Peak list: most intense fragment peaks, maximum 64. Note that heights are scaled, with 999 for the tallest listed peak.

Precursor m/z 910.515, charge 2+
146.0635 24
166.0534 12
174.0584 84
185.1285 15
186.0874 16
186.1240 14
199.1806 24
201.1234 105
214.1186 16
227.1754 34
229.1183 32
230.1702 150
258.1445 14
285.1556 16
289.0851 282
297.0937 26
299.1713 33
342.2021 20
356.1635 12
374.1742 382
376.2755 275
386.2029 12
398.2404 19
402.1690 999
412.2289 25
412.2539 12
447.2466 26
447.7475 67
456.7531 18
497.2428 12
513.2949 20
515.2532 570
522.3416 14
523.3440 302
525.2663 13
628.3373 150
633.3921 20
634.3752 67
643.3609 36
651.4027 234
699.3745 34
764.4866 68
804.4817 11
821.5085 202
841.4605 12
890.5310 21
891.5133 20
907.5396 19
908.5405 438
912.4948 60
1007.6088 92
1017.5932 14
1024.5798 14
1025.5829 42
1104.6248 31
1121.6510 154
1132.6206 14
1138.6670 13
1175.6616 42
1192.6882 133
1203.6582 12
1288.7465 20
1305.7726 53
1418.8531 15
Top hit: (+42.01)-MDILLANVSGLQFK(+229.16) (firm)
Calculated monoisotopic mass: 1819.0116 Da
Bonds covered: 13 of 13
Fragment assignments: 376.28 y1 +K(+229.16), 523.34 y2 +F, 651.40 y3 +Q, 764.49 y4 +L, 821.51 y5 +G, 908.54 y6 +S, 1007.61 y7 +V, 1121.65 y8 +N, 1192.69 y9 +A, 1305.77 y10 +L, 1418.85 y11 +L, 174.06 b1 +(+42.01)-M, 289.09 b2 +D, 402.17 b3 +I, 515.25 b4 +L, 628.34 b5 +L, 699.37 b6 +A, 633.39 y3-H2O, 634.38 y3-NH3, 804.48 y5-NH3, 890.53 y6-H2O, 891.51 y6-NH3, 1104.62 y8-NH3, 1175.66 y9-NH3, 1288.75 y10-NH3, 497.24 b4-H2O, 146.06 a1, 374.17 a3, 185.13 internal LA, 186.09 internal AN, 186.12 internal NV-CO, 199.18 internal IL-CO, 201.12 internal DI-CO, 214.12 internal NV, 227.18 internal IL, 229.12 internal DI, 258.14 internal SGL, 285.16 internal ANV, 299.17 internal LAN, 342.20 internal DIL, 386.20 internal SGLQ, 398.24 internal LANV, 412.25 internal LLAN, 230.17 cleaved tag

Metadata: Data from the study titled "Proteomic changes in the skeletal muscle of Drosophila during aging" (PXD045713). The sample under study is from Drosophila melanogaster. Recorded for this sample: run type: fraction series; strain: w1118; material: thorax (skeletal muscle), male; mixed conditions: age 1 week and 8 weeks; fraction: 14. The digestion used trypsin. Spectra were recorded on Orbitrap Fusion using HCD fragmentation.